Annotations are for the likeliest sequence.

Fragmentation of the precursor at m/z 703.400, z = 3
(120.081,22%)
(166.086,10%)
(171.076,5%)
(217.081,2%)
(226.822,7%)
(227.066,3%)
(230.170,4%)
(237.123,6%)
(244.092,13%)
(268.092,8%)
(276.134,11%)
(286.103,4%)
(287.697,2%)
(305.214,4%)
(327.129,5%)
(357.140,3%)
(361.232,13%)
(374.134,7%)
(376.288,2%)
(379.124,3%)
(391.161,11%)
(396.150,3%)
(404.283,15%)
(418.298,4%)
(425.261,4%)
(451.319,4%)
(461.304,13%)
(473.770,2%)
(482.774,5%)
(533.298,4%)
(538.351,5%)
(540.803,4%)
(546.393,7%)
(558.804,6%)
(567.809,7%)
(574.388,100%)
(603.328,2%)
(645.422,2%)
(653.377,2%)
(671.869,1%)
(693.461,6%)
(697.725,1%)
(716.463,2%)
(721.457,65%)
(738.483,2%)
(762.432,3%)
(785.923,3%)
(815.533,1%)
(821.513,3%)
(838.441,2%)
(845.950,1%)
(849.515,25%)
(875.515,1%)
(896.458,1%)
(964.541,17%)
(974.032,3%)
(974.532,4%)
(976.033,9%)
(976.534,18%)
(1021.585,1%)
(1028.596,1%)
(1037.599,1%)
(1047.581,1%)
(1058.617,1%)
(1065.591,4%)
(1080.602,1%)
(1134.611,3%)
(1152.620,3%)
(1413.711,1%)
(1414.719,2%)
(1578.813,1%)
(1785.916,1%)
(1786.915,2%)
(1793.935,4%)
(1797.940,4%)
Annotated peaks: y1 at 451.319, y2 at 538.351, y3 at 653.377, y6 at 1028.596, y12++ at 845.950, b1 at 418.298, b3 at 645.422, b4 at 716.463, b5 at 815.533, b7 at 1080.602, precursor-NH3+++ at 697.725, whole tag at 305.214
Suggested sequence: [TMTpro]-LINAVQDVYLDSK[TMTpro], carrying a sodium ion in place of a proton (+21.982 Da) at an undetermined site (0.40)

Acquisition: The protease here was trypsin. The mass spectrometer used for acquisition was Orbitrap Fusion Lumos.